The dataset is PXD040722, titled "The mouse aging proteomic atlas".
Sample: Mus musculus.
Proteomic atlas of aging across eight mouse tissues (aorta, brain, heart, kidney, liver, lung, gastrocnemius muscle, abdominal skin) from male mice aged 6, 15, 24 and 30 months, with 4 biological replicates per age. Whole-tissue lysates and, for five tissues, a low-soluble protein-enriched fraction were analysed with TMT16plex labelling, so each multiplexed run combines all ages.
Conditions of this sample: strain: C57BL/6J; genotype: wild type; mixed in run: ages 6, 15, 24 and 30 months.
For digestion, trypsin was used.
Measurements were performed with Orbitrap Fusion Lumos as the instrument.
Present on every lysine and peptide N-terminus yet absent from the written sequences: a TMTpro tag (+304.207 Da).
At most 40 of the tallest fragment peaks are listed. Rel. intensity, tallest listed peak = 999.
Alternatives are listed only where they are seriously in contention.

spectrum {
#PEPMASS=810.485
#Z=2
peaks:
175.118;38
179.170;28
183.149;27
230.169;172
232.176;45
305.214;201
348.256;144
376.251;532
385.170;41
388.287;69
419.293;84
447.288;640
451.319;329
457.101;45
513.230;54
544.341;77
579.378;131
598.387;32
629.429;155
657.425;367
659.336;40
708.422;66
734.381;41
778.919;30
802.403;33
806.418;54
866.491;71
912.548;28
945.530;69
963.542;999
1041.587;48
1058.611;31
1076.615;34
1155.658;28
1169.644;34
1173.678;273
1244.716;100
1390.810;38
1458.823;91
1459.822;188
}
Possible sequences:
1. AAPLPGTEQK [99%]
Molecular formula: C60[13C]14H124N14[15N]4O21 | Theoretical neutral mass: 1618.9540 Da | Bonds covered: 8 of 9 | Protein match: Calpastatin (Cast, P51125) | Location: 632-641 | Protein's organism: Mus musculus | Peptide ends: one end was not made by the enzyme
Marked peaks: 963.54 y6, 447.29 b2, 376.25 b1, 657.43 b4, 451.32 y1, 1173.68 y8, 305.21 whole tag, 629.43 a4, 348.26 a1, 579.38 y2, 1244.72 y9, 419.29 a2, 544.34 b3, 866.49 y5, 945.53 y6-H2O, 708.42 y3, 513.23 PGTEQ internal, 1041.59 b8, 385.17 PGTE internal, 1169.64 b9, 1058.61 y7-H2O, 912.55 b7, 1155.66 y8-H2O